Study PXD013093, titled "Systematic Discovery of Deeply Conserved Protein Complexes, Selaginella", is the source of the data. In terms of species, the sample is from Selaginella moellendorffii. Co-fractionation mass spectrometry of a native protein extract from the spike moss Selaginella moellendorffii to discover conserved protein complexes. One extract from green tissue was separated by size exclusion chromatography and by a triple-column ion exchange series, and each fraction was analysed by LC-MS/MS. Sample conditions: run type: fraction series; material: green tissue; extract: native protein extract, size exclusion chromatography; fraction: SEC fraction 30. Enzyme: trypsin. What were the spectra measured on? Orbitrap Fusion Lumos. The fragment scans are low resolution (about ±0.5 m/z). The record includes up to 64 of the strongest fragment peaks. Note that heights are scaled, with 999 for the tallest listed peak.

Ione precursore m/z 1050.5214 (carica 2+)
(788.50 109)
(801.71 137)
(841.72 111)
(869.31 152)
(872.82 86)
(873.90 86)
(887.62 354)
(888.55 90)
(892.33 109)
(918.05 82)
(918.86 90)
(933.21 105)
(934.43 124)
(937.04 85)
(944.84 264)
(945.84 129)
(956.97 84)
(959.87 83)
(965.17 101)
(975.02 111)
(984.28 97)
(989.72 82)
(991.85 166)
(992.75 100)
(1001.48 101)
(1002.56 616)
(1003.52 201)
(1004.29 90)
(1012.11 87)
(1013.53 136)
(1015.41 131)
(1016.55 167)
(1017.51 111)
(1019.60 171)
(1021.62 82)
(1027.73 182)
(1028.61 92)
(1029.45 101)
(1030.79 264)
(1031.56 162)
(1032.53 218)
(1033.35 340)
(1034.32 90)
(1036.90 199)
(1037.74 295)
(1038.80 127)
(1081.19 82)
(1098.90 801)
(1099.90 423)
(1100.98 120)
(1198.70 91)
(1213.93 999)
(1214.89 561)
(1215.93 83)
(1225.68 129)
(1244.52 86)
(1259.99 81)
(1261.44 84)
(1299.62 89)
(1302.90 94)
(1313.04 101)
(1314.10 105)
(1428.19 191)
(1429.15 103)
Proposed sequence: VEGEEEDVDPEATTLLVVR
Estimated confidence: very likely, 90%
Could also be: n/a
PTMs: none | Molecular formula: C89H146N22O36 | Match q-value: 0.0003 | Residues the ladder does not order: V1-D7, P10-E11, T13-R19
Ions assigned:
m/z 1213.93: y11
m/z 1098.90: y10
m/z 1002.56: b9
m/z 1214.89: y11 isotope
m/z 1099.90: y10 isotope
m/z 887.62: b8
m/z 1003.52: b9 isotope
m/z 801.71: y7
m/z 788.50: b7
m/z 1314.10: y12 isotope
m/z 1313.04: y12
m/z 888.55: b8 isotope
m/z 872.82: y8